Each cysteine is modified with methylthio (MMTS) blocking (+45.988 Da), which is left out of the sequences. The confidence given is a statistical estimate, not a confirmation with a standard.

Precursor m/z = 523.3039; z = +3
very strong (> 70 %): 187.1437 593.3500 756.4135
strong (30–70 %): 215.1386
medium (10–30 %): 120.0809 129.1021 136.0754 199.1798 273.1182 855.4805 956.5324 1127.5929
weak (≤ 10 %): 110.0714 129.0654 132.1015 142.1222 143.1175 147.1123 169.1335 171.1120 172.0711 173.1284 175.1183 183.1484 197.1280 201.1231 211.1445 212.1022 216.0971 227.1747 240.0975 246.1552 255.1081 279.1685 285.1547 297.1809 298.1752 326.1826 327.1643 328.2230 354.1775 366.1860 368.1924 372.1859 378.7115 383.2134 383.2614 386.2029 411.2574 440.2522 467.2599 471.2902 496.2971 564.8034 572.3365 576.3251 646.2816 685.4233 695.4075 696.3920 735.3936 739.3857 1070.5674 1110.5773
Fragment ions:
y(1) +R	175.1183
y(2) +A	246.1552
y(3) +H	383.2134
y(4) +L	496.2971
y(5) +P	593.3500
y(5)²⁺	297.1809
y(6) +Y	756.4135
y(6)²⁺	378.7115
y(7) +V	855.4805
y(8) +T	956.5324
y(9) +N	1070.5674
y(10) +G	1127.5929
b(2) +TL	215.1386
b(3) +I	328.2230
y(3)-NH3	366.1860
y(5)-NH3	576.3251
y(6)-NH3	739.3857
b(2)-H2O	197.1280
b(7)-H2O	695.4075
b(7)-NH3	696.3920
a(2)	187.1437
int. LG-CO	143.1175
int. LG	171.1120
int. GN	172.0711
int. TV-CO	173.1284
int. PL-CO	183.1484
int. LI-CO	199.1798
int. TV	201.1231
int. PL	211.1445
int. NT	216.0971
int. LI	227.1747
int. GNT-H2O	255.1081
int. GNT	273.1182
int. LGN	285.1547
int. GNTV	372.1859
int. LGNT	386.2029
imm(H)	110.0714
imm(Y)	136.0754
Assignment: TLILGNTVYPLHAR
Probability correct: 99%
Explained intensity: 81%; Protein: DNA replication licensing factor MCM3 (MCM3, P24279); Residues: 319-332; Organism: Saccharomyces cerevisiae; Measured neutral mass: 1566.890 Da; Order not shown by the fragments: T1-L2

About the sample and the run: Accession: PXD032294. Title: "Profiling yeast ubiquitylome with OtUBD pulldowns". Sampled organism(s): Saccharomyces cerevisiae. Sample details: material: whole cell lysate, affinity pulldown eluate; medium: YPD; time: mid-exponential phase. Peptides were produced with trypsin as the protease. MS instrument: Q Exactive.